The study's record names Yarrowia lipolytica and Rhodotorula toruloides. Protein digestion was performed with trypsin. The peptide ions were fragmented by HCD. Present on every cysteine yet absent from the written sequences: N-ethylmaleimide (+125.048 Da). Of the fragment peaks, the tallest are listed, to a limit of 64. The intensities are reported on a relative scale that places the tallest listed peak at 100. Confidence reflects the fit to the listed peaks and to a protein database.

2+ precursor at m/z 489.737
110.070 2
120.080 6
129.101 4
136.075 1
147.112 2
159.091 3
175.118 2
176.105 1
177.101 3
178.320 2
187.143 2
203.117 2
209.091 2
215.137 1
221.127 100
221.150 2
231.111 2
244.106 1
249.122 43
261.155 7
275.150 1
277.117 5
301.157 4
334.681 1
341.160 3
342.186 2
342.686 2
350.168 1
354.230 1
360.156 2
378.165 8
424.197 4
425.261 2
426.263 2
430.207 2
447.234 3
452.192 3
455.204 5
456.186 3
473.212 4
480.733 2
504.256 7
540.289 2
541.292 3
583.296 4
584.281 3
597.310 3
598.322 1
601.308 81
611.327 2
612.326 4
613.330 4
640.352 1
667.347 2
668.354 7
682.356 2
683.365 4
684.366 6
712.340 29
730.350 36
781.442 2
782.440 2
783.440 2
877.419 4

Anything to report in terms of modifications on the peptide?
No modification to report.

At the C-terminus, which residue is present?
The residue is lysine (K).

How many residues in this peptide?
Number of residues: 8.

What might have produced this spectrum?
TFEPGWNK, probability 99%

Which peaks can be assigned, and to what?
y1 (147.11), y2 (261.16), y3 (447.23), y4 (504.26), y5 (601.31), y5++ (301.16), y6 (730.35), y7 (877.42), b2 (249.12), b3 (378.17), y1-H2O (129.10), y3-NH3 (430.21), y5-NH3 (584.28), y6-H2O (712.34), b2-H2O (231.11), b3-H2O (360.16), a2 (221.13), a3 (350.17), precursor-H2O++ (480.73), internal-GW (244.11), internal-FE (277.12), internal-PGW (341.16), internal-PGWN (455.20), immonium F (120.08), immonium W (159.09)